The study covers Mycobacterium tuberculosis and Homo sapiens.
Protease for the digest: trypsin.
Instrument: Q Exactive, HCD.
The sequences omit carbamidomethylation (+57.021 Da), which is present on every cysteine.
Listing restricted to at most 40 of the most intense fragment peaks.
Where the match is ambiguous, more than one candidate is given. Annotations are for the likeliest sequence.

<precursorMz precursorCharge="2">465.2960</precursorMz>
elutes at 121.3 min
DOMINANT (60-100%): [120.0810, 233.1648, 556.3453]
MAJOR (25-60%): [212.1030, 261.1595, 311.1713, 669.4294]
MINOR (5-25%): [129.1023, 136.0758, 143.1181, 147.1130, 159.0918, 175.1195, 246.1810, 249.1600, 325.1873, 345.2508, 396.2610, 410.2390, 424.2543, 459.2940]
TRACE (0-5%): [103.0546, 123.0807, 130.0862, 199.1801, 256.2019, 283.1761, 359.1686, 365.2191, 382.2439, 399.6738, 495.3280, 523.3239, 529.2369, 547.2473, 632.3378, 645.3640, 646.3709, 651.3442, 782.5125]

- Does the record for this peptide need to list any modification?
  No, nothing to report.

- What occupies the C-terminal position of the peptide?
  Residue: lysine (K).

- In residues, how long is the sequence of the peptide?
  8 amino acid residues.

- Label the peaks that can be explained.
  120.0810: imm F | 233.1648: a2 | 556.3453: y5 | 311.1713: internal PNV | 669.4294: y6 | 212.1030: internal PN | 261.1595: b2 | 410.2390: internal PNVV | 424.2543: internal IPNV | 325.1873: internal IPN | 147.1130: y1 | 246.1810: y2 | 345.2508: y3 | 129.1023: y1-H2O | 459.2940: y4 | 782.5125: y7 | 130.0862: y1-NH3

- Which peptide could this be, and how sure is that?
  * FIIPNVVK (99%)

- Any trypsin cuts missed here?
  None present.

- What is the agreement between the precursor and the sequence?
  The calculated m/z is 465.2946, so the error is +3.1 ppm.